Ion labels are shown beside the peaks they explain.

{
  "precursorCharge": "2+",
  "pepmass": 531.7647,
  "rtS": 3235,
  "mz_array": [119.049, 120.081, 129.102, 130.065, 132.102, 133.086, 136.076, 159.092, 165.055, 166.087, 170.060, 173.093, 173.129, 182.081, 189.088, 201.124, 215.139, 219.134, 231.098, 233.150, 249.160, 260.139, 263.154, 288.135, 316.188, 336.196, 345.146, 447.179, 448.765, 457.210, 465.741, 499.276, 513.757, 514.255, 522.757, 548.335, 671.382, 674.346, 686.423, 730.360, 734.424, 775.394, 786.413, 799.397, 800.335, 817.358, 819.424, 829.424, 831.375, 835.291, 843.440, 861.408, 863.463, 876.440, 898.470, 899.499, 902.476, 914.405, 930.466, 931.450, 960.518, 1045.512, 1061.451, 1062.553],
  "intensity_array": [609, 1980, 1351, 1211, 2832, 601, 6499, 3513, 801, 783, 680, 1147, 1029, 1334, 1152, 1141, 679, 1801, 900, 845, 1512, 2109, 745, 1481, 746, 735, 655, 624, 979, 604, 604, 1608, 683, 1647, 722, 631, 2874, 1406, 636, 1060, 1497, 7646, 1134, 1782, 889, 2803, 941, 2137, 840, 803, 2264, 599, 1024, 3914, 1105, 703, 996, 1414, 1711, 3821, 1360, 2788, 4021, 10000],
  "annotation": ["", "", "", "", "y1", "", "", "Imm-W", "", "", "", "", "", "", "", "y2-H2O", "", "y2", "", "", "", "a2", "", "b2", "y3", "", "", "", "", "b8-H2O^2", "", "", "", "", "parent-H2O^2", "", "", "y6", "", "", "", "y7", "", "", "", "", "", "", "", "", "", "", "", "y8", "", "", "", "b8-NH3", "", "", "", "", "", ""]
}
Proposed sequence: WTTDRSPSL
Match confidence: almost certain, 99%
Mods: none
Calculated mass: 1061.5142 Da
Matched intensity: 27%
Cleavages seen: 6 of 8
Protein match: Ubiquitin carboxyl-terminal hydrolase MINDY-3 (MINDY3, Q9H8M7)

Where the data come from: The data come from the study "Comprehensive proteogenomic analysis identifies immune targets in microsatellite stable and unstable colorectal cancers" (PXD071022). Origin (species): Homo sapiens. Sample conditions: material: primary tumor tissue (colon); clinical group: colorectal adenocarcinoma; extract: HLA class I peptides (W6/32 immunoprecipitation). The analysis was done without digesting the sample with a protease. Instrument for these spectra: Orbitrap Ascend.